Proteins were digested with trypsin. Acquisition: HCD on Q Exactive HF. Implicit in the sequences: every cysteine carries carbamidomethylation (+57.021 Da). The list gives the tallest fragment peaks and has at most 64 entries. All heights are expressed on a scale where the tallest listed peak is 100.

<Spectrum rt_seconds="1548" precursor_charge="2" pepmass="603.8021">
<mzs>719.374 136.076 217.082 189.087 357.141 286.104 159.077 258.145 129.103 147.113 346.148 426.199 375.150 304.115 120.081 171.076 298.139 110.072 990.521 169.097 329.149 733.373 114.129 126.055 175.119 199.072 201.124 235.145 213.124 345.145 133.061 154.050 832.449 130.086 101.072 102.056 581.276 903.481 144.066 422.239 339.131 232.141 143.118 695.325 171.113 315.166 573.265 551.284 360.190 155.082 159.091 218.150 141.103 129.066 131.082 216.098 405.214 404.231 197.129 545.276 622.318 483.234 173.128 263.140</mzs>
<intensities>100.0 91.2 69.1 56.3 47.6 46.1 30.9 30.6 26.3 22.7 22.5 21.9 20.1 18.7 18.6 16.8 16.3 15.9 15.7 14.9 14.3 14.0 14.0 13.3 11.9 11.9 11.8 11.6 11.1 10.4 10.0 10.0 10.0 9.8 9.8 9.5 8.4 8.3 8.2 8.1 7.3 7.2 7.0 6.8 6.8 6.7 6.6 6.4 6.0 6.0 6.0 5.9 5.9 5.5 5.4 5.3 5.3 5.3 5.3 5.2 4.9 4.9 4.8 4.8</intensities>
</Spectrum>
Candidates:
  TDSALQPAFEK, probability 90%
  TDSALPQAFEK, probability 10%
Mods: none; Formula: C53H83N13O19; Precursor mass error: -2.6 ppm; Bonds covered: 5 of 10; Precursor neutral mass: 1205.590 Da; Residues whose order the peaks leave open: T1-D2, Q6-E10
Peak annotations for the leading candidate: 719.374 is y(6), 217.082 is b(2), 189.087 is a(2), 357.141 is b(4)-18, 286.104 is b(3)-18, 159.077 is int(SA), 258.145 is y(2)-18, 129.103 is y(1)-18, 147.113 is y(1), 375.150 is b(4), 304.115 is b(3), 120.081 is immonium F, 990.521 is y(9), 169.097 is int(PA), 199.072 is b(2)-18, 832.449 is y(7), 130.086 is y(1)-17, 101.072 is immonium Q, 102.056 is immonium E, 903.481 is y(8), 695.325 is b(7)-18, 360.190 is y(6)^2, 141.103 is int(PA-28), 131.082 is int(SA-28), 405.214 is y(3)-18